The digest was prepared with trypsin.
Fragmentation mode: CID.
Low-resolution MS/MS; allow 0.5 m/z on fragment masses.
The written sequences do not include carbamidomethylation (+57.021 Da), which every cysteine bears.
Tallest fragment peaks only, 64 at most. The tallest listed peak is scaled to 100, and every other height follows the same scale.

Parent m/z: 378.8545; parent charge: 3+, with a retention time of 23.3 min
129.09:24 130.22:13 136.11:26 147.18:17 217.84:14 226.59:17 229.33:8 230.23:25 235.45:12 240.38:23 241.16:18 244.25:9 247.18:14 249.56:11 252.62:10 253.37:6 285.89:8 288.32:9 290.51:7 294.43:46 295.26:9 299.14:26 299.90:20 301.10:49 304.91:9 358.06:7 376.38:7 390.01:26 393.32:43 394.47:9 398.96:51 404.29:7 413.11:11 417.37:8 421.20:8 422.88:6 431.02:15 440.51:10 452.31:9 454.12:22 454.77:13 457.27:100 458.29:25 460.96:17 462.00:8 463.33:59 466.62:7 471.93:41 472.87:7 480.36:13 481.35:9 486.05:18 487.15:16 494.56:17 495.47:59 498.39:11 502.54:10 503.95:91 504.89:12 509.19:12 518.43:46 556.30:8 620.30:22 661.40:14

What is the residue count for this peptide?
The peptide has 8 residues.

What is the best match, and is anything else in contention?
KKEEYYM(+15.99)K - firm, 99%

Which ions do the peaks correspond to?
457.27 is y3, 503.95 is y7++, 294.43 is y2, 136.11 is Imm-Y, 458.29 is y3 M+1, 129.09 is y1-H2O or b2++, 620.30 is y4, 147.18 is y1, 421.20 is b6++

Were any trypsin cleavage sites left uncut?
2 left uncut: after K1 and K2.

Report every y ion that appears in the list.
y1, y2, y3, y4 and y7.

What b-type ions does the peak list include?
b6.

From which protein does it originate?
Lytic murein transglycosylase (B9G79_12350, A0A1Z3NA02, Bdellovibrio bacteriovorus), residues 182 to 189.